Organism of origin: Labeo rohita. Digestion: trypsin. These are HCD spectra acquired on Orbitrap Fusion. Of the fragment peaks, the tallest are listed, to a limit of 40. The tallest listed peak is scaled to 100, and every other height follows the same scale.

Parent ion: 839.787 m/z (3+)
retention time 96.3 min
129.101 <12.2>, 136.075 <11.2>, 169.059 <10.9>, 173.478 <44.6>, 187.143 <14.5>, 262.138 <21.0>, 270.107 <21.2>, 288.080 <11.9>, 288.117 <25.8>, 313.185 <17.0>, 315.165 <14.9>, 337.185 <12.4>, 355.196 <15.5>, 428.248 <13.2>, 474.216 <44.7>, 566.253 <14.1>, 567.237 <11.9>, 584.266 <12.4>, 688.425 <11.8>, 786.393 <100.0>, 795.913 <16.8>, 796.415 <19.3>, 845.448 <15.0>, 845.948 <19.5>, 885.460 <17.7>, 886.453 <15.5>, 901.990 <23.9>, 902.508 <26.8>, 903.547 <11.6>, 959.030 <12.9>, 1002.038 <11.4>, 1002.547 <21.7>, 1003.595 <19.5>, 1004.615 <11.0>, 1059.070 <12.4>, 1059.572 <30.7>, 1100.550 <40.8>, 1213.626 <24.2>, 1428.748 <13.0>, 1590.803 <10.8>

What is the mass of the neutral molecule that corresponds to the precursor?
2516.339 Da [(m/z − 1.00728) × 3].

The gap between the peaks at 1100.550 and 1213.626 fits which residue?
Difference 113.076, in line with leucine or isoleucine (L/I) (residue mass 113.084).

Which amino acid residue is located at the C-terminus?
It is lysine (K).

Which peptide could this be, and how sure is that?
EGTLNSLLVYTLLSQVPSKPDDK
Est. probability: 99%

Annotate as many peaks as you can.
ion	m/z
y7	786.393
y4	474.216
y10	1100.550
y19++ M+1	1059.572
b3	288.117
y11	1213.626
y16++	901.990
b3-H2O	270.107
y2	262.138
y15++ M+1	845.948
y14++ M+1	796.415
y8	885.460
int. PSK	313.185
y14++	795.913
y15++	845.448
int. LNS	315.165
int. LNSL	428.248
y19++	1059.070
b6-H2O	584.266
y1-H2O	129.101
imm(Y)	136.075
b2-H2O	169.059

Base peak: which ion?
The peak at m/z 786.393 comes from y7, that is, the last 7 residues (PSKPDDK), charge 1+.

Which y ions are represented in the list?
y2, y4, y7, y8, y10, y11, y14, y15, y16 and y19.